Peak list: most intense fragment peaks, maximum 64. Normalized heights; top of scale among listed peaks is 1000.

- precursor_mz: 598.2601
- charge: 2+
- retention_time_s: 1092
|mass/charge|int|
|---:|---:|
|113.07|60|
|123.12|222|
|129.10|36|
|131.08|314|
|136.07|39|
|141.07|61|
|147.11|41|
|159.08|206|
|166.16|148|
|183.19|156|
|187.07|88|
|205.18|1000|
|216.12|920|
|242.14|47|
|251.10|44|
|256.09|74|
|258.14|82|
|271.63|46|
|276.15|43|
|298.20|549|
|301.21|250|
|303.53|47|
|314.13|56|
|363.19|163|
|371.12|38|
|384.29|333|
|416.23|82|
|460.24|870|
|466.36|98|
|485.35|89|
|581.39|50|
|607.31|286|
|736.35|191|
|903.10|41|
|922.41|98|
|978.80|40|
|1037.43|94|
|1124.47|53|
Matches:
* ASDGEEFPSEK [near certain]
Modified residues: none
Chemical formula: C50H74N12O22
Calculated mass: 1194.5041 Da
Error: +1.3 ppm
Bond coverage: 9 of 10
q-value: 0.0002
From protein: Sulfhydrogenase 1 subunit alpha (hydA, E7FI44)
Annotation:
129.10	y1-18
131.08	a2
141.07	b2-18
147.11	y1
159.08	b2
256.09	b3-18
258.14	y2-18
276.15	y2
314.13	int PSE
363.19	y3
460.24	y4
607.31	y5
736.35	y6
922.41	y8
1037.43	y9
1124.47	y10

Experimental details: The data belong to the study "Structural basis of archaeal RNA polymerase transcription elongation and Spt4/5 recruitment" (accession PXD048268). Taxon: Pyrococcus furiosus. His-tag pulldown on MagneHis beads from lysed cells, acetone precipitation, SDS-PAGE with 23 gel slices, in-gel trypsin digestion, C18 nanoLC, Q Exactive HF DDA Top30; Mascot-merged results per lane. Sample details: strain: HisOnly; material: His-tag affinity eluate from cell lysate; genotype: plasmid expressing 6xHis-tag only; treatment: pulldown bait: His-tag only (control); time: 12 hours growth; medium: half-strength SME with yeast extract, peptone, pyruvate; setting: 95 °C, anaerobic. Digestion protease: trypsin. Spectrometer: Q Exactive HF.